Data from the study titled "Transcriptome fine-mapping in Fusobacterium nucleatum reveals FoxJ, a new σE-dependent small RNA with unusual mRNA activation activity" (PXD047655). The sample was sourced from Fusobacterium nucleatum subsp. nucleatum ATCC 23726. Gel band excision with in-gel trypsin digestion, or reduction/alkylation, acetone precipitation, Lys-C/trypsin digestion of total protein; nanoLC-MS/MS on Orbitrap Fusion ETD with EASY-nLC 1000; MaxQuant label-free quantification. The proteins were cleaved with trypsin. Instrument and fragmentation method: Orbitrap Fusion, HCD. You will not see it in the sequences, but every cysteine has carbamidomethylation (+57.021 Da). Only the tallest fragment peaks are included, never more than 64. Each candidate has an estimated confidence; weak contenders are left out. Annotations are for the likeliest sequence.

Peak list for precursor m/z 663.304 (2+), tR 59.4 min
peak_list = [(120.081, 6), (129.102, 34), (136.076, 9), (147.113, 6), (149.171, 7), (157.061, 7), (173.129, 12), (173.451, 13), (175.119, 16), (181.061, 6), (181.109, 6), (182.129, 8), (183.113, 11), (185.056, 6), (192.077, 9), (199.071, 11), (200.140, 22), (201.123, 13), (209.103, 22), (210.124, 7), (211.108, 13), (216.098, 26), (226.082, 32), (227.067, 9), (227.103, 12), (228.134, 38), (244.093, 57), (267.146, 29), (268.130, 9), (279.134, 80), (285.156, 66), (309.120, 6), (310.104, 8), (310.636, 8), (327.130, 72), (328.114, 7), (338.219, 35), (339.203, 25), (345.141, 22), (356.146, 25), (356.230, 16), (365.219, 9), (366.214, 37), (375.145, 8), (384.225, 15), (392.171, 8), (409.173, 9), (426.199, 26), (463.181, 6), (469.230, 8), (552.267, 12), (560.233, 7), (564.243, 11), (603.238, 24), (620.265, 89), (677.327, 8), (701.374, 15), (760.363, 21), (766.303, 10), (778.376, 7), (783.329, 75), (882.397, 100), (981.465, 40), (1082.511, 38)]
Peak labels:
mz,ion
136.076,immonium Y
173.129,internal TV-28
175.119,y1
183.113,internal TV-18
201.123,internal TV
216.098,a2
226.082,b2-18
227.067,b2-17
244.093,b2
310.636,y5^2
327.130,b3-18
328.114,b3-17
345.141,b3
375.145,y3-17
392.171,y3
426.199,b4-18
603.238,y5-17
620.265,y5
766.303,y6-17
783.329,y6
882.397,y7
981.465,y8
1082.511,y9
Peptide matches: {"NETVVYPMGCR": "almost certain, 99%"}
PTMs: only the fixed ones
Chemical formula: C55H88N16O18S2
Explained intensity: 50%
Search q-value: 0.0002
Protein's organism: Fusobacterium nucleatum
Measured neutral mass: 1324.593 Da